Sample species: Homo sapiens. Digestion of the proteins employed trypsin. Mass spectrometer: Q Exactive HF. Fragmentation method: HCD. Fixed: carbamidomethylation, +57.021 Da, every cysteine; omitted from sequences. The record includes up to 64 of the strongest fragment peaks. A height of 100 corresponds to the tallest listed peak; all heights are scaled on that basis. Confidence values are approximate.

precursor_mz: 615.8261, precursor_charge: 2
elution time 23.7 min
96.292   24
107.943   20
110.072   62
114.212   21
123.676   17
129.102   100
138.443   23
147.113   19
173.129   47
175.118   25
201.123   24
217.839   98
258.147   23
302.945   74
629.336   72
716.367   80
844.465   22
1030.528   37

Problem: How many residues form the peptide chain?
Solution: Residue count: 13.

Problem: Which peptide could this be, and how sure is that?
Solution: SLGEKSPAASGAR - 0.99

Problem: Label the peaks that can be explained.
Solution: 173.13 (a2), 175.12 (y1), 201.12 (b2), 258.15 (b3), 629.34 (y7), 716.37 (y8), 844.47 (y9), 1030.53 (y11)

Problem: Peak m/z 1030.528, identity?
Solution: The signal at m/z 1030.528 is annotated y11: the last 11 residues (GEKSPAASGAR), charge 1+.

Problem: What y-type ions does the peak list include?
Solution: y1, y7, y8, y9 and y11.

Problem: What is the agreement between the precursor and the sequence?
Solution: Expected m/z 615.8255; deviation +1.0 ppm.

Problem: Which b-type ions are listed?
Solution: b2 and b3.